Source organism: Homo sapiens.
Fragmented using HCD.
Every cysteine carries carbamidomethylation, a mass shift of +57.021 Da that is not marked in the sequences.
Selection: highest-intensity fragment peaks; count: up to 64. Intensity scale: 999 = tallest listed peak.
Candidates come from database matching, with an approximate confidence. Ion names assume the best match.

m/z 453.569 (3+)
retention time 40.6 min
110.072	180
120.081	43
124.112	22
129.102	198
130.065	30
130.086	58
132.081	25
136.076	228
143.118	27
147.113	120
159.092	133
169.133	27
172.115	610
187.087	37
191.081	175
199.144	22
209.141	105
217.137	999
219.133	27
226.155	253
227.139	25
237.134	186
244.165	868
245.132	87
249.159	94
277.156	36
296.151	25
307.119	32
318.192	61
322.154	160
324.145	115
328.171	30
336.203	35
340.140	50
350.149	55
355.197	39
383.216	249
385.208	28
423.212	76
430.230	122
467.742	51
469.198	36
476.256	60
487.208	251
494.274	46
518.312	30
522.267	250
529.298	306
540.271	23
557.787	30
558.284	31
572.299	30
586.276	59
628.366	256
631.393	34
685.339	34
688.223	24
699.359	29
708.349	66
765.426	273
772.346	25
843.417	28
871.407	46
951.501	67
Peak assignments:
110.07  imm H
129.10  y(1)-H2O
130.09  y(1)-NH3
136.08  imm Y
147.11  y(1)
159.09  imm W
199.14  VV internal
209.14  HV-CO internal
217.14  a(2)
226.16  y(2)-H2O
227.14  y(2)-NH3
237.13  HV internal
244.17  y(2)
245.13  b(2)
249.16  IY-CO internal
277.16  IY internal
296.15  WH-CO internal
322.15  YW-CO internal
324.15  WH internal
336.20  HVV internal
350.15  YW internal
355.20  y(3)-H2O
383.22  y(7)^2+
385.21  VVGE internal
423.21  WHV internal
430.23  y(4)
467.74  y(8)-NH3^2+
476.26  y(8)^2+
487.21  YWH internal
529.30  y(5)
557.79  y(9)^2+
558.28  y(9)^2+ isotope
586.28  YWHV internal
628.37  y(6)
765.43  y(7)
951.50  y(8)
Best candidate: MIYWHVVGEPK
Certainty: very strong
PTMs: none | Monoisotopic mass: 1357.6853 Da | From protein: Lactosylceramide 4-alpha-galactosyltransferase (A4GALT, Q9NPC4) | Location: 37-47 | Organism: Homo sapiens